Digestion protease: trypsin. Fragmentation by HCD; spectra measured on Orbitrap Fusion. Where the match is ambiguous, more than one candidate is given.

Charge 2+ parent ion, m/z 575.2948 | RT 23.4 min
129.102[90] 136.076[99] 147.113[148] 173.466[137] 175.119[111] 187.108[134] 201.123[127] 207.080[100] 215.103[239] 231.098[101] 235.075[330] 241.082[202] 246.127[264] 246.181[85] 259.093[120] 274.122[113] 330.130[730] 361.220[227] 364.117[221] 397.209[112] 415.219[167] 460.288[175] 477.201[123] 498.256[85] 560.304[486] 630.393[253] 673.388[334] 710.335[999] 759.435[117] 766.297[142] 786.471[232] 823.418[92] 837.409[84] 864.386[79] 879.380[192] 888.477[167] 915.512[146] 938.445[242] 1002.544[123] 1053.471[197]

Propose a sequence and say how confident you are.
SM[+15.9949]ELLADINK (confident)

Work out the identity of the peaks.
147.113  y1+ +K
560.304  y5+
673.388  y6+ +L
786.471  y7+ +L
915.512  y8+ +E
235.075  b2+ +SM[+15.9949]
364.117  b3+ +E
477.201  b4+ +L
129.102  y1-H2O+
207.080  a2+

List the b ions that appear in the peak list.
b2, b3 and b4.